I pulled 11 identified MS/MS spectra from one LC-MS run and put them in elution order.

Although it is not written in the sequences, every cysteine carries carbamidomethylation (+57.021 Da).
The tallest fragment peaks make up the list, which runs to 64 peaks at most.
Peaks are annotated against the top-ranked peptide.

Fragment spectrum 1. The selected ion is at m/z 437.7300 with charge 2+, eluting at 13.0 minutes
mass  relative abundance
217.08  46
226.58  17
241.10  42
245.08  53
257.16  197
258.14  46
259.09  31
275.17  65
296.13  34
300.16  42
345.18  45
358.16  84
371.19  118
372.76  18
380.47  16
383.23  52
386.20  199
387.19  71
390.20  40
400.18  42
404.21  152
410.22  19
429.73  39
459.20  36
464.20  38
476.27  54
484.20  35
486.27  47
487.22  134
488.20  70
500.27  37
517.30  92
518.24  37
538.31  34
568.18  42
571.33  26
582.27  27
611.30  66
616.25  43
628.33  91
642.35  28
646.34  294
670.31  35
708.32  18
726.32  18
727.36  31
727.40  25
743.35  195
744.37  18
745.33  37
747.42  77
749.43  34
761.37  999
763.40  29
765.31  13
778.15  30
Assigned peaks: {"internal DE-CO": 217.08, "internal DE": 245.08, "y2-NH3": 258.14, "y2": 275.17, "b3": 358.16, "internal LEQ": 371.19, "y3-H2O": 386.20, "y3-NH3": 387.19, "y3": 404.21, "y4-NH3": 500.27, "y4": 517.30, "b5-H2O": 582.27, "y5-H2O": 628.33, "y5": 646.34, "y6-H2O": 743.35, "y6": 761.37}
What it could be:
1) IDELEQK (prob. 99%)
Order taken from the database: Q6-K7

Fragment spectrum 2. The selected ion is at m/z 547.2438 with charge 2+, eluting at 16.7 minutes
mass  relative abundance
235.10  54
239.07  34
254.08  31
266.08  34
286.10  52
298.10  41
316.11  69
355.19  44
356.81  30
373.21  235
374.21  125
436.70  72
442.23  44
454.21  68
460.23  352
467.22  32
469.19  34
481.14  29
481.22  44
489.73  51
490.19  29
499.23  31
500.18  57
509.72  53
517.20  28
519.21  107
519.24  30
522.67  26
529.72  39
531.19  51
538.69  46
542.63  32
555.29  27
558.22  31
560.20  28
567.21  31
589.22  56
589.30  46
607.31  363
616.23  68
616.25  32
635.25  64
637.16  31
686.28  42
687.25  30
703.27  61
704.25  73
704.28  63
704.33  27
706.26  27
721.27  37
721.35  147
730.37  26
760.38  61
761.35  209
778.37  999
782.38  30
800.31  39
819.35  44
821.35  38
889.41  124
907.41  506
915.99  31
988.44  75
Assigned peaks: {"b3-H2O": 298.10, "b3": 316.11, "y3-H2O": 355.19, "y3": 373.21, "y4-H2O": 442.23, "y8^2+": 454.21, "y4": 460.23, "y9-NH3^2+": 481.22, "y9^2+": 489.73, "y5-H2O": 589.30, "y5": 607.31, "b6-H2O": 616.23, "b7-H2O": 703.27, "b7-NH3": 704.25, "y6-NH3": 704.33, "b7": 721.27, "y6": 721.35, "y7-H2O": 760.38, "y7-NH3": 761.35, "y7": 778.37, "b8-H2O": 800.31, "y8-H2O": 889.41, "y8": 907.41}
What it could be:
1) DAEGNFSPEK (prob. 99%)
Order taken from the database: P8-K10

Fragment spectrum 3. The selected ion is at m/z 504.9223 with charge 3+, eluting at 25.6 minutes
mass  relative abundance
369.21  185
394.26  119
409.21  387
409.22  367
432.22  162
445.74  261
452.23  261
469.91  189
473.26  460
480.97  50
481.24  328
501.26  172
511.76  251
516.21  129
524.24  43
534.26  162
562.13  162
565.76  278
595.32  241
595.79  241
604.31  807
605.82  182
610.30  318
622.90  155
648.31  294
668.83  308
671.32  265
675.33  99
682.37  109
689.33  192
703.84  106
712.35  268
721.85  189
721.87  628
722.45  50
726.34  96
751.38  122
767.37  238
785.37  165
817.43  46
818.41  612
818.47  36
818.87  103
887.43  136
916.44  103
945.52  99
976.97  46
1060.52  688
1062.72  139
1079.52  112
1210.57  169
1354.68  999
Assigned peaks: {"internal KHK": 394.26, "y6^2+": 409.21, "y10^3+": 452.23, "y7^2+": 473.26, "b8^2+": 481.24, "y4-H2O": 534.26, "y9-NH3^2+": 595.79, "y9^2+": 604.31, "b10^2+": 610.30, "y10-H2O^2+": 668.83, "b11-NH3^2+": 675.33, "y11-H2O^2+": 712.35, "y6": 817.43, "y7": 945.52, "y8": 1060.52, "y10": 1354.68}
What it could be:
1) ASFFDKHKEEFK (prob. 98%)
Organism: Flavobacterium johnsoniae | Order taken from the database: A1-S2, H7-K8, F11-K12

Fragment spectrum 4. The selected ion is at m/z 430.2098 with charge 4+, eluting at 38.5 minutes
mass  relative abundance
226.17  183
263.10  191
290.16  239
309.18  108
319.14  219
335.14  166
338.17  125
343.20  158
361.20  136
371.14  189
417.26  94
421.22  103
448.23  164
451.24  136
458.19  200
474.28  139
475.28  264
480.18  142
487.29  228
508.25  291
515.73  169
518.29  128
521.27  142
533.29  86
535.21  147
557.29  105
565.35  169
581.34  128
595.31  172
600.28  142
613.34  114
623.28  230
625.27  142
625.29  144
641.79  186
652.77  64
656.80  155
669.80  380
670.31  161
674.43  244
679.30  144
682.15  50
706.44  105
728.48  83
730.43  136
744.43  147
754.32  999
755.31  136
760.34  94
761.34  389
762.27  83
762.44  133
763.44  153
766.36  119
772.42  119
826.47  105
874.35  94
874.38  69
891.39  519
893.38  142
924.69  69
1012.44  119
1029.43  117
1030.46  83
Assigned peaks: {"y4": 508.25, "y5": 623.28, "y11-NH3^2+": 641.79, "y12-H2O^2+": 669.80, "b12-H2O^2+": 670.31, "y6": 754.32, "y13^2+": 760.34, "y7-NH3": 874.35, "y7": 891.39}
What it could be:
1) VVYGTGIHHMDFEGR (prob. 90%)
Order taken from the database: Y3-H8, F12-R15

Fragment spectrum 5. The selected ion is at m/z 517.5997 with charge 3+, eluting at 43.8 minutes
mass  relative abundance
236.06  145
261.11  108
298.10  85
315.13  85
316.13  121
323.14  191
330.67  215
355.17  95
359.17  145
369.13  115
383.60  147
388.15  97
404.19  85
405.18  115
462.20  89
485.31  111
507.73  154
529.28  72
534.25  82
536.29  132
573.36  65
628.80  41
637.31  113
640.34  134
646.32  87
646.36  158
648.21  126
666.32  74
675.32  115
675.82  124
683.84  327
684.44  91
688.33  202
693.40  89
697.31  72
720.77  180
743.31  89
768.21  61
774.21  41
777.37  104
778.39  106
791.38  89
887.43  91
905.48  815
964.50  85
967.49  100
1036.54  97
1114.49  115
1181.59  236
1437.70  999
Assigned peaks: {"internal QEF": 405.18, "internal GQEF": 462.20, "b6": 646.32, "y12-NH3^2+": 675.32, "y12-NH3^2+ 13C": 675.82, "y12^2+": 683.84, "internal PDEKAF": 688.33, "y6": 693.40, "y7-NH3": 791.38, "y8": 905.48, "y10": 1181.59, "y13": 1437.70}
What it could be:
1) IAGQEFPDEKAFAK (prob. 90%)
Organism: Flavobacterium johnsoniae | Order taken from the database: G3-Q4, E5-F6, P7-D8, E9-K14

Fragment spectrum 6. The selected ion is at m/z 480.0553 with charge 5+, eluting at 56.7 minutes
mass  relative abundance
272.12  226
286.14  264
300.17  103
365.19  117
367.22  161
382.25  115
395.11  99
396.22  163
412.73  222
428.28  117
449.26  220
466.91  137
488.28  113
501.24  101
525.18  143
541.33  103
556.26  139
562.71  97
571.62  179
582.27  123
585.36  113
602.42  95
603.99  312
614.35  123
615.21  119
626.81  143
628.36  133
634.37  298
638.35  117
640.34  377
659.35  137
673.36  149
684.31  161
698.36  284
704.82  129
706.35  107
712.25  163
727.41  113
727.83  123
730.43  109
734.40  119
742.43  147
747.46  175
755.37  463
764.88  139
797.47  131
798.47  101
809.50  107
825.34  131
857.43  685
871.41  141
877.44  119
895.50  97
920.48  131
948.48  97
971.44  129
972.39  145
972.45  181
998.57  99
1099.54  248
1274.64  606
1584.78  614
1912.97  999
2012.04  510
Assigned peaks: {"b3": 286.14, "y11^3+": 466.91, "y14^3+": 571.62, "y5": 640.34, "y6": 755.37, "y16-NH3^2+": 948.48, "y8": 971.44, "y9": 1099.54, "y13": 1584.78, "y16": 1912.97, "y17": 2012.04}
What it could be:
1) IGDVVSLKGEIWKTDDENHIK (prob. 99%)
Organism: Flavobacterium johnsoniae | Order taken from the database: I1-D3, S6-L7, G9-E10, I11-W12, T14-D15, E17-K21

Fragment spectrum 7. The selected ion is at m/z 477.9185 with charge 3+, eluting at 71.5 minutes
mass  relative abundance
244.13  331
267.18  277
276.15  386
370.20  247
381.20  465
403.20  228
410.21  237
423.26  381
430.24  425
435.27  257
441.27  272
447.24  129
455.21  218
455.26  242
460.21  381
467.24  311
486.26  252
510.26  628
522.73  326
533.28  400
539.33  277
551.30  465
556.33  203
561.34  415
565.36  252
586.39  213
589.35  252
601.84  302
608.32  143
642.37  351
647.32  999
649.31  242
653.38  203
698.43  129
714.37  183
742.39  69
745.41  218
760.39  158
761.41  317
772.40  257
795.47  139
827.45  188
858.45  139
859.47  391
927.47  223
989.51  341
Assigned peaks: {"y2": 276.15, "y7^2+": 430.24, "internal VLEV": 441.27, "y4": 510.26, "y9^2+": 551.30, "y5": 647.32, "y6-H2O": 742.39, "y6": 760.39, "y7": 859.47}
What it could be:
1) GSSVLEVIHSFEK (prob. 99%)
Order taken from the database: G1-V4, L5-E6, S10-F11, E12-K13

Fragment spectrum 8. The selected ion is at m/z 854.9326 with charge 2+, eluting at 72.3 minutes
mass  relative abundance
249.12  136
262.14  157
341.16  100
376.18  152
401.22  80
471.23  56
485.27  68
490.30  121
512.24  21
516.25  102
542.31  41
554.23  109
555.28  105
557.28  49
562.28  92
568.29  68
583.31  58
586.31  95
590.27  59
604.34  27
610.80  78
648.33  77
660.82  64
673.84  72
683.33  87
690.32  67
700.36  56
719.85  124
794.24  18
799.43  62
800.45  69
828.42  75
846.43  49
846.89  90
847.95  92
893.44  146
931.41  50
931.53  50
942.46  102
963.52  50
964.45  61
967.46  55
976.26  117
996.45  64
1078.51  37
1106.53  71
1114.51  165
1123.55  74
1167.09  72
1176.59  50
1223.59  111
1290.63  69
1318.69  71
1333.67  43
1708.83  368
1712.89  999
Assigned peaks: {"y2": 262.14, "y3": 376.18, "b4-H2O": 401.22, "b5-NH3": 516.25, "y5": 586.31, "y6-NH3": 683.33, "y6": 700.36, "y7": 799.43, "precursor-NH3^2+": 846.43, "b10-NH3": 1106.53, "b10": 1123.55, "y10": 1176.59, "y11": 1290.63, "b12": 1333.67}
What it could be:
1) LGTFNVDYVNPLNDK (prob. 99%)
Organism: Flavobacterium johnsoniae | Order taken from the database: L1-F4, V6-Y8, P11-L12, D14-K15

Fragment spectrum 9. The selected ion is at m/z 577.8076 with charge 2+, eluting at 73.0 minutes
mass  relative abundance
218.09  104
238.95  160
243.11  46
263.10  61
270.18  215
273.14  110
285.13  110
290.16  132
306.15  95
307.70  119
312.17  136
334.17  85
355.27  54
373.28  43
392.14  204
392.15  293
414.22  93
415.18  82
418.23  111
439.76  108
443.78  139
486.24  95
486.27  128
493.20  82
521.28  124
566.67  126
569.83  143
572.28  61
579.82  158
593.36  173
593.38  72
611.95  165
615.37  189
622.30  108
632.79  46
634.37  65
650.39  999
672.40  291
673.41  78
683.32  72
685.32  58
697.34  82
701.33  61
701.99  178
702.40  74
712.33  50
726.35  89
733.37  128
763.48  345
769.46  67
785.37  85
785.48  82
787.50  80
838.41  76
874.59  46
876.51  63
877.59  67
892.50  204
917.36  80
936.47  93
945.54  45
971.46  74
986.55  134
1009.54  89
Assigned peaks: {"b2": 263.10, "internal SVF": 334.17, "b3": 392.15, "internal DEIG": 415.18, "y5": 593.36, "y6": 650.39, "y7": 763.48, "y8": 892.50}
What it could be:
1) FDEIGLSVFK (prob. 90%)
Organism: Flavobacterium johnsoniae | Order taken from the database: F1-D2, L6-K10

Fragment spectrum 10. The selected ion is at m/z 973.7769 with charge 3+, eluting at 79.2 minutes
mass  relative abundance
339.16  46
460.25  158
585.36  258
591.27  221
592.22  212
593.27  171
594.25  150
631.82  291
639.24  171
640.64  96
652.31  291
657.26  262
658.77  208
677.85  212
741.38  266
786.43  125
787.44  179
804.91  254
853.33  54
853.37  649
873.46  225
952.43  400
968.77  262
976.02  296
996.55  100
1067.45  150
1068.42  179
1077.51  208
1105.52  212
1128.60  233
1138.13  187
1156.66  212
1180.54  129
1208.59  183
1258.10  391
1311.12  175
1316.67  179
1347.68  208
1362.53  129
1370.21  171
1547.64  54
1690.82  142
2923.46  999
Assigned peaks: {"b6": 585.36, "y6": 591.27, "y12^2+": 657.26, "b8": 786.43, "y16^2+": 853.33, "y8": 853.37, "y9": 952.43, "b10-NH3": 996.55, "y10": 1067.45, "y14": 1547.64}
What it could be:
1) ISLLASSNNINSTGFSMDDVFDNMGGGR (prob. 90%)
Order taken from the database: I1-S6, S7-N8, N9-S12, T13-G14, F15-S16, M17-D18, F21-D22, N23-R28

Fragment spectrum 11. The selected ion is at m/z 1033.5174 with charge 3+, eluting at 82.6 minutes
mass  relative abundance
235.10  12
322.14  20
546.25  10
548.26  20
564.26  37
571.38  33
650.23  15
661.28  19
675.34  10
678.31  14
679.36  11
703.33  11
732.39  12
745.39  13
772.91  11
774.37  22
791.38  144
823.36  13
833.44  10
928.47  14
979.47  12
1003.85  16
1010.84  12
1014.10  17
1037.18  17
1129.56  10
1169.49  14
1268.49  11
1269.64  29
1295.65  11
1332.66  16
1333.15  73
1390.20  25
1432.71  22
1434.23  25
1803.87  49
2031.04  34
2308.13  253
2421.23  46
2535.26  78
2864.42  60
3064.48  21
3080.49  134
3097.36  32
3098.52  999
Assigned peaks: {"b2": 235.10, "b3": 322.14, "b5-H2O": 546.25, "b5": 564.26, "y5": 571.38, "b6-NH3": 661.28, "b6": 678.31, "y11^2+": 679.36, "b7-NH3": 774.37, "b7": 791.38, "b11": 1295.65, "y22^2+": 1332.66, "y24^2+": 1432.71, "y15": 1803.87, "y19": 2308.13, "y20": 2421.23, "y21": 2535.26, "y24": 2864.42, "precursor": 3098.52}
What it could be:
1) AYSLENIYDLITESENWKENDPITLK (prob. 90%)
Organism: Flavobacterium johnsoniae | Order taken from the database: A1-Y2, Y8-I11, T12-E15, N16-D21, P22-K26

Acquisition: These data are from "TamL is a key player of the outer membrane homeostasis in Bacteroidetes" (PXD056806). Sample source (organism): Flavobacterium johnsoniae. Sample conditions: medium: CYE medium. Peptides were produced with trypsin as the protease. The mass spectrometer used for acquisition was timsTOF Pro.